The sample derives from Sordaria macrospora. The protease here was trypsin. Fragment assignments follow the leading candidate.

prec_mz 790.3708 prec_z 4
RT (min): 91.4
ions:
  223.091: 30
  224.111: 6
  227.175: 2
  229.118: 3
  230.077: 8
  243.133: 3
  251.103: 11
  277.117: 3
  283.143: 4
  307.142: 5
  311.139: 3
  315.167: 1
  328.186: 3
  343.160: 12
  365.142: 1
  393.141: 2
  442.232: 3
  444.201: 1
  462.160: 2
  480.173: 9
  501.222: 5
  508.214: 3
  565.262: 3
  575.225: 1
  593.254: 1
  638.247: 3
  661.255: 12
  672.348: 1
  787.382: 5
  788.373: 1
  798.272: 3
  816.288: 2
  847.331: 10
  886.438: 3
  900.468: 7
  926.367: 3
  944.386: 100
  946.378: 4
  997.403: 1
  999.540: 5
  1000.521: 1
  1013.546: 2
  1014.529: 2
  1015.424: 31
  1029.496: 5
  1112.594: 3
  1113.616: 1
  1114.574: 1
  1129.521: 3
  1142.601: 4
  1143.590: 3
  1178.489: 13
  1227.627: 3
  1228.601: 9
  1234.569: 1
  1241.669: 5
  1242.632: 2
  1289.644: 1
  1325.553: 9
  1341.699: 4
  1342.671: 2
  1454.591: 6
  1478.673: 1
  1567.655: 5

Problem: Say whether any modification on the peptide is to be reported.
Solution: Yes, specifically carbamidomethylation on C22 and carbamidomethylation on C25.

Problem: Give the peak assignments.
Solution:
| m/z | ion |
|---|---|
| 227.175 | int. LI |
| 229.118 | int. DI |
| 230.077 | int. ND |
| 243.133 | int. IE |
| 251.103 | b_2 |
| 277.117 | int. EF |
| 283.143 | int. FY-CO |
| 307.142 | y_2 |
| 311.139 | int. FY |
| 328.186 | int. DIV |
| 343.160 | int. NDI |
| 365.142 | b_3 |
| 393.141 | int. YND |
| 444.201 | y_3 |
| 462.160 | b_4-H2O |
| 480.173 | b_4 |
| 501.222 | y_4 |
| 508.214 | y_8^2 |
| 565.262 | a_5 |
| 593.254 | b_5 |
| 638.247 | int. PWC(+57.02)GH |
| 661.255 | y_5 |
| 787.382 | b_14-H2O^2 |
| 788.373 | b_7-NH3 |
| 847.331 | y_6 |
| 944.386 | y_7 |
| 1015.424 | y_8 |
| 1178.489 | y_9 |
| 1325.553 | y_10 |
| 1454.591 | y_11 |
| 1478.673 | b_13 |
| 1567.655 | y_12 |

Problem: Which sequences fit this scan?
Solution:
  SYNDIVLDDTKDVLIEFYAPWC(+57.02)GHC(+57.02)K 99%

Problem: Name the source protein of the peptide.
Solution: Protein disulfide-isomerase (SMACR_00384, A0A8S8ZR77), residues 364 to 389.

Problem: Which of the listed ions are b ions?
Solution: b2, b3, b4, b5 and b13.

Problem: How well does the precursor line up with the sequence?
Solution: The mass error is +0.5 ppm, as the calculated m/z is 790.3704.